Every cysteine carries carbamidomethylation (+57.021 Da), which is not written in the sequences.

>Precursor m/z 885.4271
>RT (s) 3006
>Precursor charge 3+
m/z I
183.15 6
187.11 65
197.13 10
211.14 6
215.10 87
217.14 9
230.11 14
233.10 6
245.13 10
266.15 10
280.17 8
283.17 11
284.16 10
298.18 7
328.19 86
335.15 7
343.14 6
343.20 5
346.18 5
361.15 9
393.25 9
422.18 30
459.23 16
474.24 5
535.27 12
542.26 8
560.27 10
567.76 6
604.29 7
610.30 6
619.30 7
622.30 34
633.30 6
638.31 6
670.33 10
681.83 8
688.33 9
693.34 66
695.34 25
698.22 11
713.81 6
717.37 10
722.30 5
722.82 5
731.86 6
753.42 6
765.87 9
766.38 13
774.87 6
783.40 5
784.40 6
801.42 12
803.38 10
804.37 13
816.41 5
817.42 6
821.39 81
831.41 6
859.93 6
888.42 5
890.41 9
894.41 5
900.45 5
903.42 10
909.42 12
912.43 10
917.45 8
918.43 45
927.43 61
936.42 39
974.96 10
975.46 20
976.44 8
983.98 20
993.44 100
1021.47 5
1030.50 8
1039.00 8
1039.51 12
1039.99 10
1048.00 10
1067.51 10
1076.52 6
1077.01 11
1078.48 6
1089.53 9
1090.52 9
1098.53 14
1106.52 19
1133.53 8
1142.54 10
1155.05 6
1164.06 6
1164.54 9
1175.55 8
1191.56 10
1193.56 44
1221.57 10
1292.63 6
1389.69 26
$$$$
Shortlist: none found
Observed mass: 2653.259 Da

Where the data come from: Sample species: Homo sapiens. The digest was prepared with trypsin. Mass spectrometer: Q Exactive. Fragmentation method: HCD.